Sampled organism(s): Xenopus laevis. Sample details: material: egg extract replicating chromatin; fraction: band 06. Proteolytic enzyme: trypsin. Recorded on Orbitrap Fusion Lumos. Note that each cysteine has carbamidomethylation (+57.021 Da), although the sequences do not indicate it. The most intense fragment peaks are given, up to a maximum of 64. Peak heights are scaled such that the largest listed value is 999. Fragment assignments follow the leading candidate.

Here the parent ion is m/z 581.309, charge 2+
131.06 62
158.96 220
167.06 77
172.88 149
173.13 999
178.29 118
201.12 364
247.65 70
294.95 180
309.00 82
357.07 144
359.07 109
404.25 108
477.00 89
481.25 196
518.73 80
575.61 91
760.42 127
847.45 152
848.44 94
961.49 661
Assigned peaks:
- 404.25: y3+ +KEK
- 760.42: y6+ +LQD
- 847.45: y7+ +S
- 961.49: y8+ +N
- 481.25: y8++
- 201.12: b2+ +TV
- 173.13: a2+
Sequence: TVNSLQDKEK - 90%
Chemical formula: C48H84N14O19
Bond coverage: 4 of 9
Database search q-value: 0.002
Observed mass: 1160.603 Da